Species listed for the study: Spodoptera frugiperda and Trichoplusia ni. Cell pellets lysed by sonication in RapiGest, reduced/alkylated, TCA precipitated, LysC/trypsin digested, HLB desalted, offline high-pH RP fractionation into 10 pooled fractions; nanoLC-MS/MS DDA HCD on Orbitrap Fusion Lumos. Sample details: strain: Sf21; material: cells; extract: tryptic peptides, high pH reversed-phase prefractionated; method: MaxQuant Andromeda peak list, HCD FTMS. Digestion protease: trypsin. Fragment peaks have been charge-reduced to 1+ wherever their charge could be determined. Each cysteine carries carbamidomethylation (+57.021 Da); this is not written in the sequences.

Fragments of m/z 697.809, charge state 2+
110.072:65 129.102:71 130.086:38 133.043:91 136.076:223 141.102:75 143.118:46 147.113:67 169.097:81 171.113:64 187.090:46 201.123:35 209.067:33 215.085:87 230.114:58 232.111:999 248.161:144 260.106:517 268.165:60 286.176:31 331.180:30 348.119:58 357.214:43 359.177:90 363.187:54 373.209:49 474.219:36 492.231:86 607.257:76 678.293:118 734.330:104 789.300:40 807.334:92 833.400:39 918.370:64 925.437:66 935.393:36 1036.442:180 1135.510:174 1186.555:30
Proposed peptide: CVVTQEADEDTK (99%)
Formula: C55H91N15O25S
Theoretical neutral mass: 1393.6031 Da
Matched intensity: 71%
Backbone bonds with an ion: 10 of 11
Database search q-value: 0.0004
Fragment assignments:
232.111: a2
260.106: b2
1036.442: y9
1135.510: y10
248.161: y2
678.293: y6
807.334: y7
133.043: a1
359.177: b3
492.231: y4
607.257: y5
129.102: y1-H2O
147.113: y1
918.370: y8-NH3
230.114: TQ internal
363.187: y3
130.086: y1-NH3
935.393: y8
474.219: y4-H2O
201.123: VT internal
331.180: a3